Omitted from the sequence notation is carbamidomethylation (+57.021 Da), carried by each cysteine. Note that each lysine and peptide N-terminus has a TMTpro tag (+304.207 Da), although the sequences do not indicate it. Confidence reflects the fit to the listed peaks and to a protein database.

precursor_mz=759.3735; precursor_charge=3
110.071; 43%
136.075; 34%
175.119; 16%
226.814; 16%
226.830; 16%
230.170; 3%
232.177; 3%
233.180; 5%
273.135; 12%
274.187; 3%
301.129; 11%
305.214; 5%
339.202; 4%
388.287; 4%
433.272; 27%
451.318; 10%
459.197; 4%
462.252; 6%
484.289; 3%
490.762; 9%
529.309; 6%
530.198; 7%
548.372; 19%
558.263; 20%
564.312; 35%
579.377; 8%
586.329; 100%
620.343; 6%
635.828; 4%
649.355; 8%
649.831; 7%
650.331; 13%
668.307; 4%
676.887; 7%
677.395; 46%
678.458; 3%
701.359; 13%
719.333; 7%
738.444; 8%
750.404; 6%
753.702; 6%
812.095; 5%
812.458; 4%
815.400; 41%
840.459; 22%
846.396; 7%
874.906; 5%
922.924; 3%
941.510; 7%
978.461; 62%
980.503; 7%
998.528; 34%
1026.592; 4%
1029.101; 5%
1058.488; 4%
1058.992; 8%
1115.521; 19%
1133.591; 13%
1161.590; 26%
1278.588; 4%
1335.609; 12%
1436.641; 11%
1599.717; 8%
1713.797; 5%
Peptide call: QMLYTGYHYNDGPSAVR
Chance of being right: 99%
PTMs: only the fixed ones; Formula: C95[13C]7H151N25[15N]2O30S; Calculated monoisotopic mass: 2275.1016 Da; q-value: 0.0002
Annotation:
  586.329 y6
  978.461 y9
  677.395 b3
  110.071 imm. H
  815.400 y8
  564.312 b2
  136.075 imm. Y
  998.528 b6
  433.272 b1
  1161.590 b7
  840.459 b4
  558.263 y10²⁺
  1115.521 y10
  175.119 y1
  701.359 y7
  1133.591 a7
  273.135 YH-CO internal
  1335.609 y12
  301.129 YH internal
  1436.641 y13
  1599.717 y14
  649.831 b8²⁺
  530.198 HYND internal
  941.510 b5
  753.702 prec-NH3³⁺
  529.309 y5
  305.214 whole tag
  459.197 TGYH internal
  668.307 y12²⁺
  1278.588 y11
  922.924 b13²⁺
  274.187 y2

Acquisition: Digest: trypsin. Instrument for these spectra: Orbitrap Fusion Lumos.